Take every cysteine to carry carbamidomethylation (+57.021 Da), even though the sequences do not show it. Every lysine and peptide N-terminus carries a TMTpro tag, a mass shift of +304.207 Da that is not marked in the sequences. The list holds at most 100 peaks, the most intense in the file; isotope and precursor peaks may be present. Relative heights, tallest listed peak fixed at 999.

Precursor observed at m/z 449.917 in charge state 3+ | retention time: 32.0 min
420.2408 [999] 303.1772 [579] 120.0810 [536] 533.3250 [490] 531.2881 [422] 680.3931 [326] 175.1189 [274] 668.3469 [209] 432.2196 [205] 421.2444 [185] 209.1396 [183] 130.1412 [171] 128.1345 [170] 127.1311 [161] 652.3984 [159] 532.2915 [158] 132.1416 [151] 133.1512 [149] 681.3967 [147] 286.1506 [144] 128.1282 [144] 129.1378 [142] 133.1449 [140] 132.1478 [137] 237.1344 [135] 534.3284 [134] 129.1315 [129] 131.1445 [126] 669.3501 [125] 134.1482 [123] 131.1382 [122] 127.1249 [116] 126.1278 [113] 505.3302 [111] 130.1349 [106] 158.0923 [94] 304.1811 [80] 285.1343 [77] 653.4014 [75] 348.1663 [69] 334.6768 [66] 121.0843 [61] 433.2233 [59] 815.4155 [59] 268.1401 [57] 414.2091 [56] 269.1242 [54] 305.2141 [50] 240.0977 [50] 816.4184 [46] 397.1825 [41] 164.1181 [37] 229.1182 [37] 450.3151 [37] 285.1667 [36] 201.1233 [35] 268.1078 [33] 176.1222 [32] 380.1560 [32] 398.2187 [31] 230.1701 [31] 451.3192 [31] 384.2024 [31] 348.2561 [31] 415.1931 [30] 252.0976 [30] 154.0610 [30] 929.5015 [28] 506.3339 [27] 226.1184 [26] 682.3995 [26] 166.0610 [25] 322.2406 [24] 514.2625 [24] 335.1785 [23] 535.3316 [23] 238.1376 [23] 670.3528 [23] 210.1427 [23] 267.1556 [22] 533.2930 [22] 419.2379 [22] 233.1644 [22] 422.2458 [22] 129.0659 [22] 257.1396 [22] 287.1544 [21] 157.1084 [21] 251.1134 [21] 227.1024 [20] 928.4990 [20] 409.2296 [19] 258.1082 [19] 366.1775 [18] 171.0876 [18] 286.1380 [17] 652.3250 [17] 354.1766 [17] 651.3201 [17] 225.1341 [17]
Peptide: DLFHVEQR (prob. 0.99)
Chemical formula: C54[13C]7H95N15[15N]2O17
Calculated mass: 1346.7267 Da
Intensity explained: 93%
Source protein: Coiled coil domain containing 88A (Ccdc88a, A0ABK0LW68)
Organism: Rattus norvegicus
Neutral mass: 1346.729 Da
Residues the ladder does not order: none
Matched peaks:
mz,ion
175.1189,y1
303.1772,y2
432.2196,y3
531.2881,y4
668.3469,y5
334.6768,y5²⁺
815.4155,y6
928.4990,y7
420.2408,b1
533.3250,b2
680.3931,b3
409.2296,b4²⁺
157.1084,y1-H2O
158.0923,y1-NH3
285.1667,y2-H2O
286.1506,y2-NH3
414.2091,y3-H2O
415.1931,y3-NH3
514.2625,y4-NH3
257.1396,y4-H2O²⁺
651.3201,y5-NH3
505.3302,a2
652.3984,a3
201.1233,internal VE-CO
209.1396,internal HV-CO
229.1182,internal VE
237.1344,internal HV
240.0977,internal EQ-H2O
258.1082,internal EQ
285.1343,internal FH
348.1663,internal HVE-H2O
366.1775,internal HVE
384.2024,internal FHV
398.2187,internal LFH
120.0810,imm(F)
305.2141,whole tag
126.1278,reporter ion
127.1249,reporter ion
127.1311,reporter ion
128.1282,reporter ion
128.1345,reporter ion
129.1315,reporter ion
129.1378,reporter ion
130.1349,reporter ion
130.1412,reporter ion
131.1382,reporter ion
131.1445,reporter ion
132.1416,reporter ion
132.1478,reporter ion
133.1449,reporter ion
133.1512,reporter ion
134.1482,reporter ion
121.0843,imm(F) iso1
176.1222,y1 iso1
210.1427,internal HV-CO iso1
238.1376,internal HV iso1
286.1380,internal FH iso1
287.1544,y2-NH3 iso1
304.1811,y2 iso1
335.1785,y5²⁺ iso1
421.2444,b1 iso1
422.2458,b1 iso2
433.2233,y3 iso1
506.3339,a2 iso1
532.2915,y4 iso1
533.2930,y4 iso2
534.3284,b2 iso1
535.3316,b2 iso2
653.4014,a3 iso1
669.3501,y5 iso1
670.3528,y5 iso2
681.3967,b3 iso1
682.3995,b3 iso2
816.4184,y6 iso1

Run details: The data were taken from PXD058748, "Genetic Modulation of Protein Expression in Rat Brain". The sample analysed here came from Rattus norvegicus. Sample conditions: material: whole brain. Digest: trypsin. The mass spectrometer used was Orbitrap Fusion, with HCD as the fragmentation method.